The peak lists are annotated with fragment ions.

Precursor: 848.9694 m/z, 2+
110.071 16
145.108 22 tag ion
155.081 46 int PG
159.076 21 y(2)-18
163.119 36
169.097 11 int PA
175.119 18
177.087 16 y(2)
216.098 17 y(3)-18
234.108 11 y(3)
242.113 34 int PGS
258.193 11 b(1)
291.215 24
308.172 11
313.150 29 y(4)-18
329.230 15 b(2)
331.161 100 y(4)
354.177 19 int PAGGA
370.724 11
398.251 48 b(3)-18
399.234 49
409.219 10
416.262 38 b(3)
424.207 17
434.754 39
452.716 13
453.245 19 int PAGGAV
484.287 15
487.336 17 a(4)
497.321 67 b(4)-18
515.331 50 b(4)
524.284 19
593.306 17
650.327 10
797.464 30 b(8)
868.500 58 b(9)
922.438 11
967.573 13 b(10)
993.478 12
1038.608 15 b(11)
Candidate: [+144.1021]-LASVPAGGAVAVSAAPGSA
Estimated probability: 0.99
Formula: C71[13C]3H125N20[15N]O24 | Calculated mass: 1695.9277 Da | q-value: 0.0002 | Observed mass: 1695.924 Da | Order not shown by the fragments: P5-G8, V12-A15, S18-A19

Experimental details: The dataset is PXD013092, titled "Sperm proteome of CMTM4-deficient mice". Sample organism: Mus musculus. Sample conditions: material: sperm; itraq mix: Cmtm4 knockout and wild type. Digestion: trypsin. The data come from Q Exactive.